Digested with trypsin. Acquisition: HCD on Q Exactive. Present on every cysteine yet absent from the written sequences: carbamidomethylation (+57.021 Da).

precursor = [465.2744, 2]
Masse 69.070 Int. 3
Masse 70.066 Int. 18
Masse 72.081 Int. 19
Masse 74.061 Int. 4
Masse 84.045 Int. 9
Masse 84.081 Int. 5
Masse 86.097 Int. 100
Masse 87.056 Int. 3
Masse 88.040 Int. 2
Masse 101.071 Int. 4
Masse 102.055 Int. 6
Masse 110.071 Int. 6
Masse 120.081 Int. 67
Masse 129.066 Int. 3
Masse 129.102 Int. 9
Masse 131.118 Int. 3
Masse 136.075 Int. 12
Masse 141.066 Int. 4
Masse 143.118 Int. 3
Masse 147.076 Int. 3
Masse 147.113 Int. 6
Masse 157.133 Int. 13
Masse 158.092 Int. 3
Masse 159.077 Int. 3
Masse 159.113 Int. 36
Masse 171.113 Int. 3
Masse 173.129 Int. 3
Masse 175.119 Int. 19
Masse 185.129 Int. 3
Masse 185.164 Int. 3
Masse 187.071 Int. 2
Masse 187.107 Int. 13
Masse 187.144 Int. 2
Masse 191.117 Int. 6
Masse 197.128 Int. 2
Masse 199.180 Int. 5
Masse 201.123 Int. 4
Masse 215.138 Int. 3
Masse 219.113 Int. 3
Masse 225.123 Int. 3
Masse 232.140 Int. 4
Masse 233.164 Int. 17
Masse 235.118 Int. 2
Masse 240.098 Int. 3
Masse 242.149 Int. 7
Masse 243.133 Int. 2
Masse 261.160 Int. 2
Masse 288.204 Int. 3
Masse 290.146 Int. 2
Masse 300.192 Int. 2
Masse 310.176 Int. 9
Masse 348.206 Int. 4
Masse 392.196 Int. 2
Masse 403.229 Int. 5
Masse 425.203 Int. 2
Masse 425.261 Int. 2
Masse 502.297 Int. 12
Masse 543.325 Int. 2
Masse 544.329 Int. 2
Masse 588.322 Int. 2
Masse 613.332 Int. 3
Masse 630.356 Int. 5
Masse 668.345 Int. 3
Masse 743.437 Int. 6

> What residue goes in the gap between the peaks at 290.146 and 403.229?
The gap comes to 113.083. The residue that fits is leucine or isoleucine (L/I), residue mass 113.084.

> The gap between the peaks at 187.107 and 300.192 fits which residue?
Difference 113.085, in line with leucine or isoleucine (L/I) (residue mass 113.084).

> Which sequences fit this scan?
{"SVLQVLDR": "99%"}

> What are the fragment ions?
86.097 (Imm-L/I) | 159.113 (a2) | 175.119 (y1) | 72.081 (Imm-V) | 187.107 (b2) | 502.297 (y4) | 84.045 (Imm-Q-NH3) | 242.149 (internal LQ) | 743.437 (y6) | 630.356 (y5) | 403.229 (y3) | 101.071 (Imm-Q) | 158.092 (y1-NH3) | 613.332 (y5-NH3) | 88.040 (Imm-D) | 290.146 (y2) | 300.192 (b3)

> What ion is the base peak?
The peak at m/z 86.097 is assigned to Imm-L/I, which represents the immonium ion of leucine or isoleucine.

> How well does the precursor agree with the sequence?
The expected m/z is 465.2744, making the error +0.1 ppm.

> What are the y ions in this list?
y1, y2, y3, y4, y5 and y6.

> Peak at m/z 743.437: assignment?
m/z 743.437 = y6; the last 6 residues (LQVLDR), charge 1+.